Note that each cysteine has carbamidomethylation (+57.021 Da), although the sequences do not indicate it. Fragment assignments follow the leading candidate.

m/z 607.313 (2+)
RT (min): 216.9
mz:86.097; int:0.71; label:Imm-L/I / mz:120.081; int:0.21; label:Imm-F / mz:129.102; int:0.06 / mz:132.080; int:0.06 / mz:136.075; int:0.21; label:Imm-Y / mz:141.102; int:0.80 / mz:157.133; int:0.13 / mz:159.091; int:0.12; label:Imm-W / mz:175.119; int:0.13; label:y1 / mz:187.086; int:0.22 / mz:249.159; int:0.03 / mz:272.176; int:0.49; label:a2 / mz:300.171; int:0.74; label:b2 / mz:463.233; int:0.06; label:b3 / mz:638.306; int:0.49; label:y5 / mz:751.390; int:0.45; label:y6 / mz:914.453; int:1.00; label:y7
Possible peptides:
  LWYIGQMFR, 99%
Modifications: none
Formula: C59H84N14O12S
Calculated mass: 1212.6114 Da
Intensity explained: 78%
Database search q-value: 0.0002
From protein: Histidine--tRNA ligase (hisS, Q88PJ6)
Order taken from the database: L1-W2, G5-F8

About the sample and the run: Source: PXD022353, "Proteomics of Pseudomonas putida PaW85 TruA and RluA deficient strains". Species sampled: Pseudomonas putida KT2440. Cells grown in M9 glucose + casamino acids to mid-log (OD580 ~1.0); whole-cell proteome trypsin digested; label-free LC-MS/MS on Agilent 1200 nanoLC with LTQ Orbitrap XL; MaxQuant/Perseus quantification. Digestion: trypsin. MS used: LTQ Orbitrap XL.